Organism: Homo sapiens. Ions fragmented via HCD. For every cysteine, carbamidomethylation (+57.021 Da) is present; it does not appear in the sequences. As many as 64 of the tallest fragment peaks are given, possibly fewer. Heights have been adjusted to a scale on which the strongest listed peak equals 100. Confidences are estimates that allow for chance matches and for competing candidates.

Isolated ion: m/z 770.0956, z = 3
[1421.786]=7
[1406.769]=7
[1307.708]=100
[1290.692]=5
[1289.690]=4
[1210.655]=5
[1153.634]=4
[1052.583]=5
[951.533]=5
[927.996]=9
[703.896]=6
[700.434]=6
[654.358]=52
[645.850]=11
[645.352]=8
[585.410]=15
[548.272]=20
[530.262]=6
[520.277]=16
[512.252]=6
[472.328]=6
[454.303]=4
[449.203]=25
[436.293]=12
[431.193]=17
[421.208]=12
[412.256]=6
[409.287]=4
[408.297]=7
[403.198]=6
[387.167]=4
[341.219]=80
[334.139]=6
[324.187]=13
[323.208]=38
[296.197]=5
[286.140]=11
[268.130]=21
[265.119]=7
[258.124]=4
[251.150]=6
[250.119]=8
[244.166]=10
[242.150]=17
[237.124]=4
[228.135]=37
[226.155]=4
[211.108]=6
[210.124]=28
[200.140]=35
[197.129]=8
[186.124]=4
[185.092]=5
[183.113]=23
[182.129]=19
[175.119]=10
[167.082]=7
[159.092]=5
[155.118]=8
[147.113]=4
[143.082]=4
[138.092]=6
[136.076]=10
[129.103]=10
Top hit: QVIIPSTYVPGTTNHDIALLR, 0.99
Modifications: none; Elemental formula: C104H170N28O31; Precursor mass error: +2.7 ppm; Matched intensity: 71%; Bonds covered: 13 of 20; Protein: Coagulation factor VII (F7, P08709); Position in protein: 287-307; Precursor neutral mass: 2307.265 Da; Residues whose order the peaks leave open: Q1-V2, P5-Y8, N14-H15, A18-L20
Labelled peaks: 136.076 is imm Y; 167.082 is internal PS-18; 175.119 is y1; 185.092 is internal PS; 197.129 is internal VP; 200.140 is a2; 210.124 is b2-18; 211.108 is b2-17; 228.135 is b2; 237.124 is internal TY-28; 265.119 is internal TY; 268.130 is internal PST-18; 286.140 is internal PST; 323.208 is b3-18; 341.219 is b3; 436.293 is b4-18; 449.203 is internal PSTY; 454.303 is b4; 472.328 is y4; 548.272 is internal PSTYV; 585.410 is y5; 645.352 is y12-18^2+; 645.850 is y12-17^2+; 654.358 is y12^2+; 700.434 is y6; 703.896 is y13^2+; 927.996 is y17^2+; 951.533 is y8; 1052.583 is y9; 1153.634 is y10; 1210.655 is y11; 1289.690 is y12-18; 1290.692 is y12-17; 1307.708 is y12; 1406.769 is y13